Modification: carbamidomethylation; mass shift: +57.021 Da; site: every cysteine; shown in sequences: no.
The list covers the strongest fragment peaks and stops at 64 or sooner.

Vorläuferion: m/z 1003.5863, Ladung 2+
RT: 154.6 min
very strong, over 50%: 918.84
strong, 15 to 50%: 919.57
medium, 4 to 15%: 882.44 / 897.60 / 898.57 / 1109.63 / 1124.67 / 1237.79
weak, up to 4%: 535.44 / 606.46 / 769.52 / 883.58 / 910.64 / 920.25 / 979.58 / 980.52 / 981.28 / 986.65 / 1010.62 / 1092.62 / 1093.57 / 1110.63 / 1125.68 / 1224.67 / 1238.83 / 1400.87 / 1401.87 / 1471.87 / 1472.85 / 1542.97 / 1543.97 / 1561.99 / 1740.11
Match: GLPPVAAYLNIPEIIQVAK
Confidence: confident, 99%
Modified residues: none
Calculated mass: 2005.1612 Da
Bond coverage: 7 of 18
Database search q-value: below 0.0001
Residues whose order the peaks leave open: G1-L2, P3-A6, N10-I11, P12-I15, Q16-K19
What each peak is: 769.52 is b8; 882.44 is b9; 883.58 is b9 M+1; 897.60 is y8; 898.57 is y8 M+1; 918.84 is y17 2+; 979.58 is b10-NH3; 1092.62 is b11-NH3; 1093.57 is b11-NH3 M+1; 1109.63 is b11; 1110.63 is b11 M+1; 1124.67 is y10; 1125.68 is y10 M+1; 1237.79 is y11; 1238.83 is y11 M+1; 1400.87 is y12; 1401.87 is y12 M+1; 1471.87 is y13; 1472.85 is y13 M+1; 1543.97 is b15-H2O; 1561.99 is b15

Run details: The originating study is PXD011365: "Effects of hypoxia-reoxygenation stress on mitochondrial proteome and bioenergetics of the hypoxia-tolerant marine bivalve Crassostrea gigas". The sample derives from Magallana gigas. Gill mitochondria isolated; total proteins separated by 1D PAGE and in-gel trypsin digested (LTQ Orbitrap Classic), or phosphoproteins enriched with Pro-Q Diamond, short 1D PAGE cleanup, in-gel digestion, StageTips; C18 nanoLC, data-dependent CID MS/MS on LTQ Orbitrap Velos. Conditions of this sample: material: gill mitochondria; extract: phosphoprotein-enriched mitochondrial proteins. Proteins were digested with trypsin. Ions fragmented via CID. Low-resolution MS/MS; allow 0.5 m/z on fragment masses.